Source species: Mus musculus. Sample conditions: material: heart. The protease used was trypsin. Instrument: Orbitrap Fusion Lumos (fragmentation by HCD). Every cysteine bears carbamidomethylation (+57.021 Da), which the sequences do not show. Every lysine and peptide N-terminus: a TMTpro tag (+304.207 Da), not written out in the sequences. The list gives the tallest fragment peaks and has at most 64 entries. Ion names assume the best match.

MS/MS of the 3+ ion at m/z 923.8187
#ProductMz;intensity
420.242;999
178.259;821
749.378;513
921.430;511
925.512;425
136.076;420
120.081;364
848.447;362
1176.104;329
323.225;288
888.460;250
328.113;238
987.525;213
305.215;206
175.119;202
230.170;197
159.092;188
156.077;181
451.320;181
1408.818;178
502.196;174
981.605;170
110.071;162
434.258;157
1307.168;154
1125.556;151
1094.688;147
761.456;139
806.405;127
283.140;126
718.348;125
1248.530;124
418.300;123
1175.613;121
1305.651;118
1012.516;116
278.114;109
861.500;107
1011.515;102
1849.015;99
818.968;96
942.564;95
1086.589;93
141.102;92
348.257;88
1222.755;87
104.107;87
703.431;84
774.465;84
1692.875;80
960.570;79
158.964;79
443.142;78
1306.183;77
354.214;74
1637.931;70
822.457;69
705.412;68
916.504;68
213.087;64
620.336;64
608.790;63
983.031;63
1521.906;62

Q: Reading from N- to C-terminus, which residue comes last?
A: The residue is arginine (R).

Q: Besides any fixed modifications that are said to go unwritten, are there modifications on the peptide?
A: No, nothing to report.

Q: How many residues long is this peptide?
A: Its length is 19 residues.

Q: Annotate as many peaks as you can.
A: 159.09 Imm-W | 175.12 y1 | 305.22 cleaved tag | 328.11 int DPD | 420.24 b1 | 443.14 int DPDD | 502.20 int PTGMD | 761.46 y10^2 | 806.41 b5 | 818.97 y11^2 | 916.50 y13-NH3^2 | 921.43 b6 | 981.61 y6 | 1094.69 y7 | 1175.61 y18^2 | 1222.76 y8 | 1248.53 b9 | 1408.82 y9 | 1521.91 y10 | 1849.02 y13

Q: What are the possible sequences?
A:
#1 DPTGMDPDDIWQLSSSLKR 0.99
Apparently also in the isolation window: LLGDASVSFTDNCVVGIQANTER [z=3] - 703.43 b4 | 718.35 y6 | 774.47 b5 | 861.50 b6 | 960.57 b7 | 987.53 y9 | 1086.59 y10